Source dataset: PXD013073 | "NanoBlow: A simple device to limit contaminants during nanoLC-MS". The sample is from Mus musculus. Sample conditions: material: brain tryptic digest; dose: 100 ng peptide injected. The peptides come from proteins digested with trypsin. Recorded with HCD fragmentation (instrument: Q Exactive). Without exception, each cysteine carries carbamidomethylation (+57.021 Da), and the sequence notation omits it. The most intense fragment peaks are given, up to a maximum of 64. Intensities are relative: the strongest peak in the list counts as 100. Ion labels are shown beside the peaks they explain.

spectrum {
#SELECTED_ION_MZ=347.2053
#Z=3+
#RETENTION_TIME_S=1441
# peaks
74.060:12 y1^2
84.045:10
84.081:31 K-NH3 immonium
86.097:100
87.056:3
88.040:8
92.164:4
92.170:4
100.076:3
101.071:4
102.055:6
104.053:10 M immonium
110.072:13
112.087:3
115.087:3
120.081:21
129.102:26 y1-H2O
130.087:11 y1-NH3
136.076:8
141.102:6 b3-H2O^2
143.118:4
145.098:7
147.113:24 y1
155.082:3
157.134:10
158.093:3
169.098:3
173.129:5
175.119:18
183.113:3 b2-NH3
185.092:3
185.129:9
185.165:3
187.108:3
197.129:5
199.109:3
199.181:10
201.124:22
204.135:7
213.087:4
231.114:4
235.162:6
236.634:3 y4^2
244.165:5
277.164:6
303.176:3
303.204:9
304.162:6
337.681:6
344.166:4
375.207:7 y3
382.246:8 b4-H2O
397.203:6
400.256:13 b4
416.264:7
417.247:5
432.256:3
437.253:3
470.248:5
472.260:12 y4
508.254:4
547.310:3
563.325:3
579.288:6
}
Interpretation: KAVTPAPPMK
Certainty: 90%
Modified residues: none | Mass error: +4.3 ppm | Bonds covered: 4 of 9 | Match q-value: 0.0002 | Protein: NADH dehydrogenase [ubiquinone] 1 alpha subcomplex subunit 7 (Ndufa7, Q9Z1P6) | Position in protein: 93-102 | Species: Mus musculus | Neutral mass: 1038.594 Da | Residues whose order the peaks leave open: K1-T4, P5-A6, P8-M9